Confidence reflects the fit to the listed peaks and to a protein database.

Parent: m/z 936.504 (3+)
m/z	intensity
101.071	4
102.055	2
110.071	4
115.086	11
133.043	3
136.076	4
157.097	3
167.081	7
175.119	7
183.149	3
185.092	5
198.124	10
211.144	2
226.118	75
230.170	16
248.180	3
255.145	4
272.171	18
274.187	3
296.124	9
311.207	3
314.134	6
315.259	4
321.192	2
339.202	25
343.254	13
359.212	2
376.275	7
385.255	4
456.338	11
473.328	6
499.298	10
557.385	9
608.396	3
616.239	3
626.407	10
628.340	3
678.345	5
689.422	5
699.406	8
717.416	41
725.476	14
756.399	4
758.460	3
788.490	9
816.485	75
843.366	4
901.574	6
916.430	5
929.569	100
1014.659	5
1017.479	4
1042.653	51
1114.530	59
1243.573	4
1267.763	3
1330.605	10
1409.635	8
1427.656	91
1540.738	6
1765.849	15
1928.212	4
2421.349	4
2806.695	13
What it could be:
#1 (tmt)-ILTC(cam)VLLPQLPSEPTC(cam)QENLPR - 99%
Modifications: a TMT 6/10/11-plex tag on the N-terminus, carbamidomethylation on C4 and carbamidomethylation on C16
Elemental formula: C120[13C]4H208N31[15N]O37S2
Explained intensity: 88%
Protein's organism: Homo sapiens
Measured neutral mass: 2806.490 Da
Explained peaks: 175.12 [y1] | 272.17 [y2] | 385.26 [y3] | 499.30 [y4] | 628.34 [y5] | 756.40 [y6] | 916.43 [y7] | 1017.48 [y8] | 1114.53 [y9] | 1243.57 [y10] | 1330.61 [y11] | 1427.66 [y12] | 1540.74 [y13] | 1765.85 [y15] | 343.25 [b1] | 456.34 [b2] | 557.39 [b3] | 717.42 [b4] | 816.49 [b5] | 929.57 [b6] | 1042.65 [b7] | 1267.76 [b9] | 255.15 [y2-NH3] | 1409.64 [y12-H2O] | 699.41 [b4-H2O] | 315.26 [a1] | 689.42 [a4] | 788.49 [a5] | 901.57 [a6] | 1014.66 [a7] | 157.10 [internal PS-CO] | 167.08 [internal PS-H2O] | 183.15 [internal LP-CO] | 185.09 [internal PS] | 198.12 [internal PQ-CO] | 211.14 [internal LP] | 226.12 [internal PQ] | 296.12 [internal PSE-H2O] | 314.13 [internal PSE] | 339.20 [internal LPQ] | 616.24 [internal PTC(cam)QE] | 101.07 [Imm-Q] | 102.06 [Imm-E] | 133.04 [Imm-C(cam)] | 230.17 [whole tag]

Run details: The specimen is from Homo sapiens. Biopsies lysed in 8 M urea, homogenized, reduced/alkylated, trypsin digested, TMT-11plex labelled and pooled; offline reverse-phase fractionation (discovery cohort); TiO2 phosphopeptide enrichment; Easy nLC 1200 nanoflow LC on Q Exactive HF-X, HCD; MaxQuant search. Sample conditions: material: esophageal biopsy; multiplexed: Barrett's esophagus, paired adjacent normal and non-Barrett's control biopsies. Protease for the digest: trypsin. Mass spectrometer used: Q Exactive HF-X. Fragment peaks have been charge-reduced to 1+ wherever their charge could be determined.